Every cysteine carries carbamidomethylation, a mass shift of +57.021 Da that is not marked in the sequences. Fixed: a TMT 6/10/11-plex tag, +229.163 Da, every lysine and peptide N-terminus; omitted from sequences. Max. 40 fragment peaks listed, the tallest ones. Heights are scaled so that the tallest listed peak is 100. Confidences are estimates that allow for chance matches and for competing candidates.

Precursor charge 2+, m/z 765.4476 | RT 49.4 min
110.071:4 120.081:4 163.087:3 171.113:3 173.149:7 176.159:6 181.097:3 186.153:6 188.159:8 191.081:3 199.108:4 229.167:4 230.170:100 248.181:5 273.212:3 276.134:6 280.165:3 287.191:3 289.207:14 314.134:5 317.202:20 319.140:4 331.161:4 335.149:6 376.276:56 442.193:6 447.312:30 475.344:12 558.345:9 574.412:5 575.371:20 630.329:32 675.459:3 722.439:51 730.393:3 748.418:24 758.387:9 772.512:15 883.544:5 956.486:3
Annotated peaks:
y1 +K 376.28
y2 +V 475.34
y3 +V 574.41
y4 +T 675.46
y5 +P 772.51
b1 +S 317.20
b4 +PTD 630.33
b5 +Q 758.39
b7 +PT 956.49
y6-17 883.54
a1 289.21
a5 730.39
int(PTD) 314.13
int(PTDQ) 442.19
tag ion 230.17
Proposed peptide: SPTDQPTVVK
How sure: 99%
Runners-up: none in contention
PTMs: only the fixed ones
Calculated mass: 1528.8867 Da
Error: -3.9 ppm
Share of listed intensity explained: 56%
Source protein: Histone deacetylase 5 (Hdac5, Q9Z2V6)
Location: 660-669
Protein's organism: Mus musculus
Neutral mass: 1528.881 Da
Stretches of unproven order: P2-D4

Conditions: In terms of species, the sample is from Mus musculus. Recorded for this sample: strain: C57BL/6J background; material: hippocampus; time: postnatal day 20; extract: total proteome (phospho-enrichment flow-through), high-pH reversed-phase fraction; tmt mix: 5 control and 5 Ndr1/2 double knockout hippocampi; fraction: high-pH fraction 4. Proteolysis: trypsin. Fragmentation was carried out by HCD, with Orbitrap Eclipse as the instrument.